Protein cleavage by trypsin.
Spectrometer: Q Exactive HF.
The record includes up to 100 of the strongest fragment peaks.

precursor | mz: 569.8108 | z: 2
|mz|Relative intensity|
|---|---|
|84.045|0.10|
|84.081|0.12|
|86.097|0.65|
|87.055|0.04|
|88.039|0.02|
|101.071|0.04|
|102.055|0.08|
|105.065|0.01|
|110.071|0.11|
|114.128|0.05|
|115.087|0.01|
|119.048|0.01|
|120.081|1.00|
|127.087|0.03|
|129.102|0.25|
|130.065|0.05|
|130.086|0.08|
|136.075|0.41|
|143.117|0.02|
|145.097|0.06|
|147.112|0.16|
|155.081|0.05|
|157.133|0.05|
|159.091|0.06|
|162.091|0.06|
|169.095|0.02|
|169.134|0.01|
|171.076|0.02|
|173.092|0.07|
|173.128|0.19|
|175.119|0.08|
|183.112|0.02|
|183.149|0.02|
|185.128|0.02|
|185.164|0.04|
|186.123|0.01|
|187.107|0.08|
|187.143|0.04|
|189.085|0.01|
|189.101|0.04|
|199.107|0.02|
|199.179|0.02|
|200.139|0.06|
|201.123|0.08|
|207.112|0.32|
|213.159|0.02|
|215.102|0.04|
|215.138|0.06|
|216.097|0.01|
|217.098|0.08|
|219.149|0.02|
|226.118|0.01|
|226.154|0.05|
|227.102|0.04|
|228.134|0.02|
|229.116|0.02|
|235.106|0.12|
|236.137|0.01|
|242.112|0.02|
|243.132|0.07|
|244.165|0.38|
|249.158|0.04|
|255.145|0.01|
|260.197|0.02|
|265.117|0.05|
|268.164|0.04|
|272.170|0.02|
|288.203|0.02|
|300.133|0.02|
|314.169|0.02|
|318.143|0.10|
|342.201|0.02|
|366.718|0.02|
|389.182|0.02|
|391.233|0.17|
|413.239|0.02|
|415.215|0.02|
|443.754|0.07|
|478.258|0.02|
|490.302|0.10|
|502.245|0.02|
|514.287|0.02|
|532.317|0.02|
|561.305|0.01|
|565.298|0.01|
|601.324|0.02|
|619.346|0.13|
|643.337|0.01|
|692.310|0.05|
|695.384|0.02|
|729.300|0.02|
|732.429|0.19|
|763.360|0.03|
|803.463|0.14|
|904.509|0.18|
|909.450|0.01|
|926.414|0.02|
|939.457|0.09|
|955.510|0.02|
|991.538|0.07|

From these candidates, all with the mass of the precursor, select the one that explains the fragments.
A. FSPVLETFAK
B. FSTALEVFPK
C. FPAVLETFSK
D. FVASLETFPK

(B)

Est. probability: 99%
What each peak is:
y1: 147.112
y2: 244.165
y3: 391.233
y4: 490.302
y5: 619.346
y6: 732.429
y6++: 366.718
y7: 803.463
y8: 904.509
y9: 991.538
b2: 235.106
y1-H2O: 129.102
y1-NH3: 130.086
y2-H2O: 226.154
y5-H2O: 601.324
y8-H2O++: 443.754
b2-H2O: 217.098
b3-H2O: 318.143
b4-H2O: 389.182
a2: 207.112
precursor-NH3++: 561.305
int TA-CO: 145.097
int TA-H2O: 155.081
int AL-CO: 157.133
int ST-H2O: 171.076
int TA: 173.092
int AL: 185.128
int ST: 189.085
int EV-CO: 201.123
int LE-CO: 215.138
int EV: 229.116
int LE: 243.132
int ALE: 314.169
int LEV: 342.201
int ALEV: 413.239
int TALE: 415.215
Imm-E-H2O: 84.045
Imm-K-NH3: 84.081
Imm-L/I: 86.097
Imm-E: 102.055
Imm-F: 120.081